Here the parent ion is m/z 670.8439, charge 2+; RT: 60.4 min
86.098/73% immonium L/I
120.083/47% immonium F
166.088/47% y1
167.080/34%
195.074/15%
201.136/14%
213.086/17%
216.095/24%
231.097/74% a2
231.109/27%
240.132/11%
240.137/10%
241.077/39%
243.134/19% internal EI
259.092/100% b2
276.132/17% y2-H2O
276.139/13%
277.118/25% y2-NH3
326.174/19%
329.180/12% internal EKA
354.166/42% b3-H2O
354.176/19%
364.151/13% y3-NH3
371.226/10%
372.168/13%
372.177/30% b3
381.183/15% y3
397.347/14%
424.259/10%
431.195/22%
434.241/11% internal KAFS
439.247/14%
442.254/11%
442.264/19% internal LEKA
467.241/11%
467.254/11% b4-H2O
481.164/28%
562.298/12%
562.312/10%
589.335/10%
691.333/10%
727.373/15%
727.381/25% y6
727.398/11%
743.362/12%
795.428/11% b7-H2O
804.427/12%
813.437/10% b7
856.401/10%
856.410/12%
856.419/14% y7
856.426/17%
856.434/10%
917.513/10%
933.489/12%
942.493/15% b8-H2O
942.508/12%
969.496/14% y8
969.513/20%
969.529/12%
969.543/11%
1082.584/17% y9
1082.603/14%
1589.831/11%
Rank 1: EEILEKAFSQF
Reliability: 0.99
PTMs: none | Calculated mass: 1339.6660 Da | Mass error: +5.4 ppm | Explained intensity: 51% | Bonds covered: 7 of 10 | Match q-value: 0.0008 | Taxon: Homo sapiens | Neutral mass: 1339.673 Da | Order taken from the database: K6-A7, S9-Q10

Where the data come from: Source organism: Homo sapiens. Sample conditions: strain: LCL 721.220; material: B-lymphoblast cell line; genotype: HLA-B*44:05 with tapasin; extract: MHC class I immunoaffinity purified peptides, acid eluted; fraction: 4. The analysis was done without digesting the sample with a protease. MS used: TripleTOF 5600.